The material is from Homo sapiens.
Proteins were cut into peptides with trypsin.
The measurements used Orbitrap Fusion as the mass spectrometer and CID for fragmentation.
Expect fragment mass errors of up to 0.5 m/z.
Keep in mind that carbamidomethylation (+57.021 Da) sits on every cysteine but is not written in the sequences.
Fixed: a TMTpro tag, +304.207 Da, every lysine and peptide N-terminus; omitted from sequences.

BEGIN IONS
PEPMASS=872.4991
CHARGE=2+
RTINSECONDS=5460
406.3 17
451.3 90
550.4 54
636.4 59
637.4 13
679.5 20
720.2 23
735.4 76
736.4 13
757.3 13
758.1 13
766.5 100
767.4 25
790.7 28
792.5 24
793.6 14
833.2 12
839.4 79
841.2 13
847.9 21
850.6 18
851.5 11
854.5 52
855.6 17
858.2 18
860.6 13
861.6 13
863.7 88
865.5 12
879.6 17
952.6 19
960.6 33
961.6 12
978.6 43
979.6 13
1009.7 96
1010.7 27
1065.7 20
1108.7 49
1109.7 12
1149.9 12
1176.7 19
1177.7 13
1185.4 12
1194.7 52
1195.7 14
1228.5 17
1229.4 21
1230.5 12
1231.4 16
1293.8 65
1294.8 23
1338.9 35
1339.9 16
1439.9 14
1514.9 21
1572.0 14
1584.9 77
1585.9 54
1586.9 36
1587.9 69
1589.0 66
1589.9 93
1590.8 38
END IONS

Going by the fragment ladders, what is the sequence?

Precursor record: m/z 872.4991 | charge 2+ | neutral mass 1742.984 Da.

y series (read from the C-terminus; start 19.018, water plus a proton):
y1 451.3: +432.3 = K(+304.21)
y2 550.4: +99.1 = V
y3 679.5: +129.1 = E
y4 766.5: +87.0 = S
y5 865.5: +99.0 = V
y6 952.6: +87.1 = S
y7 1009.7: +57.1 = G
y8 1108.7: +99.0 = V
y10 1338.9: +230.2 = a gap, perhaps D + D, or E + T, or M + V
MH+ exceeds the last y ion by 405.1, corresponding to T with the terminal +304.21

b series, reading in from the N-terminus, initial value a proton (1.007):
b1 406.3: +405.3 = T with the terminal +304.21
b3 636.4: +230.1 = a gap, perhaps D + D, or E + T, or M + V
b4 735.4: +99.0 = V
b5 792.5: +57.1 = G
b6 879.6: +87.1 = S
b7 978.6: +99.0 = V
b8 1065.7: +87.1 = S
b9 1194.7: +129.0 = E
b10 1293.8: +99.1 = V
Taking water and the last b ion from MH+ leaves 432.2 = K(+304.21)

Combined: T[gap 230.1]VGSVSEVK. These steps give only the mass of each gap.

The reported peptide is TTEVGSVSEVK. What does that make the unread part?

230.1 Da is TE, whose residues add up to 230.090.
The whole peptide comes to 1742.991 Da, against 1742.984 measured.

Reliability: secure
Interpreted peaks:
766.5,y4
1009.7,y7
451.3,y1
863.7,p-H2O(2+)
735.4,b4
1293.8,b10
636.4,b3
550.4,y2
1194.7,b9
1108.7,y8
978.6,b7
1338.9,y10
960.6,b7-H2O
1010.7,y7+i
767.4,y4+i
792.5,b5
1294.8,b10+i
679.5,y3
1065.7,b8
952.6,y6
1176.7,b9-H2O
406.3,b1
879.6,b6
1339.9,y10+i
1195.7,b9+i
793.6,b5+i
637.4,b3+i
736.4,b4+i
1177.7,b9-H2O+i
979.6,b7+i
1109.7,y8+i
865.5,y5
961.6,b7-H2O+i